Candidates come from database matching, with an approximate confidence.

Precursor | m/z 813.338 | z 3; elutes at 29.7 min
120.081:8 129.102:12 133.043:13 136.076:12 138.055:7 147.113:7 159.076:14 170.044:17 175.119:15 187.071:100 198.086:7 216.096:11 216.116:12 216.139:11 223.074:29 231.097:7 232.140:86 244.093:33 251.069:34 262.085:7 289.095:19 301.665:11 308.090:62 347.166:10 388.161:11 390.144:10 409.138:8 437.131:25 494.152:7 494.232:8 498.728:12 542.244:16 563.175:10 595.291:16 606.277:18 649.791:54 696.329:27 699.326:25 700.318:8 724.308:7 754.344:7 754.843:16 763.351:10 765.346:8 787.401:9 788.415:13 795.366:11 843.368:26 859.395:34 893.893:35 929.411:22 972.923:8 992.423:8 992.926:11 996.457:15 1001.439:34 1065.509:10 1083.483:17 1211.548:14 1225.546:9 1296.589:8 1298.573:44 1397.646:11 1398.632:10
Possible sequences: {"C[+47.9847]VGEGSATC[+57.0215]QVSGASHYTTFDGR": 0.85}
PTMs: trioxidation on C1 and carbamidomethylation on C9
Calculated mass: 2436.9911 Da
Matched intensity: 85%
Bond coverage: 20 of 22
Peak assignments: 175.119 is y1 | 232.140 is y2 | 347.166 is y3 | 494.232 is y4 | 595.291 is y5 | 696.329 is y6 | 859.395 is y7 | 996.457 is y8 | 498.728 is y8^2 | 1083.483 is y9 | 542.244 is y9^2 | 1211.548 is y11 | 606.277 is y11^2 | 1298.573 is y12 | 649.791 is y12^2 | 1397.646 is y13 | 699.326 is y13^2 | 763.351 is y14^2 | 843.368 is y15^2 | 893.893 is y16^2 | 929.411 is y17^2 | 972.923 is y18^2 | 1001.439 is y19^2 | 251.069 is b2 | 308.090 is b3 | 437.131 is b4 | 494.152 is b5 | 754.344 is y14-H2O^2 | 754.843 is y14-NH3^2 | 992.423 is y19-H2O^2 | 992.926 is y19-NH3^2 | 563.175 is b6-H2O | 223.074 is a2 | 409.138 is a4 | 159.076 is int. SA | 187.071 is int. GE | 198.086 is int. GSA-H2O | 216.096 is int. GSA | 244.093 is int. GEG | 262.085 is int. TC[+57.0215] | 289.095 is int. C[+57.0215]Q | 388.161 is int. C[+57.0215]QV | 390.144 is int. TC[+57.0215]Q | 120.081 is imm(F) | 133.043 is imm(C(cam)) | 136.076 is imm(Y)

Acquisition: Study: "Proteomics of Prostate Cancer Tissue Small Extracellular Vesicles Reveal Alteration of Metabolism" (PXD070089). Organism: Mus musculus. sEVs isolated by ultracentrifugation with an iodixanol cushion; urea lysis, reduction and alkylation, acetone precipitation, trypsin digestion, C18 desalting; label-free LC-MS/MS on a Q Exactive HF. The sample: material: prostate tissue small extracellular vesicles; extract: ultracentrifugation with iodixanol density cushion. Digestion of the proteins employed trypsin. The measurements used Q Exactive HF as the mass spectrometer and HCD for fragmentation.